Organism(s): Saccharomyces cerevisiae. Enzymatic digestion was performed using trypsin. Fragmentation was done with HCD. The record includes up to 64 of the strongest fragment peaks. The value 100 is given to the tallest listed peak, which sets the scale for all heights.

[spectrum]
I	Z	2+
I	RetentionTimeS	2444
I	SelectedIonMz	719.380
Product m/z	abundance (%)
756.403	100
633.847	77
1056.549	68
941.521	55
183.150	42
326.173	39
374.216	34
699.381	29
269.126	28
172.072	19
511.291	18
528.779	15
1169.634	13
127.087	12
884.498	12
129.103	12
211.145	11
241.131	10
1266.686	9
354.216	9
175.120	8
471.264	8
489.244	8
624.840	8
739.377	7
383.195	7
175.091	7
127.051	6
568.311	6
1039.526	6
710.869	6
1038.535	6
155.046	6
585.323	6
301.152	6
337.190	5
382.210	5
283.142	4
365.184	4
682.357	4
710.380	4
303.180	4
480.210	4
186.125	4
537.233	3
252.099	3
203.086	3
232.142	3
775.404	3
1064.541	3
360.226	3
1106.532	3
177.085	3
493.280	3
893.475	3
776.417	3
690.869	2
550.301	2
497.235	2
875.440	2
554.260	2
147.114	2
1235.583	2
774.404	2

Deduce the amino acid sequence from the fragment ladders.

The precursor at m/z 719.380, charge 2+, has a neutral mass of 1436.745 Da.

y series read C-terminus first; origin at water plus a proton (19.018):
y1 175.120: +156.102 = R
y2 232.142: +57.022 = G
y3 303.180: +71.038 = A
y4 374.216: +71.036 = A
y5 489.244: +115.028 = D
y7 699.381: +210.137 = a gap that fits L/I + P (order open)
y8 756.403: +57.022 = G
y9 884.498: +128.095 = K
y10 941.521: +57.023 = G
y11 1056.549: +115.028 = D
y12 1169.634: +113.085 = L/I
y13 1266.686: +97.052 = P
From the last y ion up to MH+: 171.07 = a gap that fits G + N (order open)

Reading the b ions from the N-terminus, with a proton (1.007) as the start:
b2 172.072: +171.065 = a gap that fits G + N (order open)
b3 269.126: +97.054 = P
b4 382.210: +113.084 = L/I
b5 497.235: +115.025 = D
b6 554.260: +57.025 = G
b7 682.357: +128.097 = K
b8 739.377: +57.020 = G
b(n) 1064.541: +325.164 = a gap, left open

These steps get as far as (171.065 Da)PLDGKG(210.137 Da)DAAGR, leaving the gaps open. L stands for leucine or isoleucine, which have the same mass.

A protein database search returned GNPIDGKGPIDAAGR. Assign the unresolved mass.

The gap of 171.065 is GN, calculated 171.064.
The gap of 210.137 is PI, calculated 210.137.
Peptide mass: 1436.737 Da (calculated).

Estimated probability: 99%
Marked peaks: 155.05 is b2-NH3, 172.07 is b2, 175.12 is y1, 183.15 is internal-PI-CO, 186.13 is internal-GK, 211.15 is internal-PI, 232.14 is y2, 241.13 is a3, 252.10 is b3-NH3, 269.13 is b3, 301.15 is internal-DGK, 303.18 is y3, 326.17 is internal-PID, 354.22 is a4, 365.18 is b4-NH3, 374.22 is y4, 382.21 is b4, 383.20 is internal-PIDG, 471.26 is y10++, 480.21 is b5-NH3, 489.24 is y5, 497.24 is b5, 511.29 is internal-PIDGK, 528.78 is y11++, 537.23 is b6-NH3, 554.26 is b6, 568.31 is internal-PIDGKG, 585.32 is y12++, 624.84 is y13-H2O++, 633.85 is y13++, 682.36 is b7, 690.87 is y14++, 699.38 is y7, 710.38 is prec-H2O++, 710.87 is prec-NH3++, 739.38 is b8, 756.40 is y8, 884.50 is y9, 941.52 is y10, 1038.54 is y11-H2O, 1039.53 is y11-NH3, 1056.55 is y11, 1064.54 is b11, 1169.63 is y12, 1266.69 is y13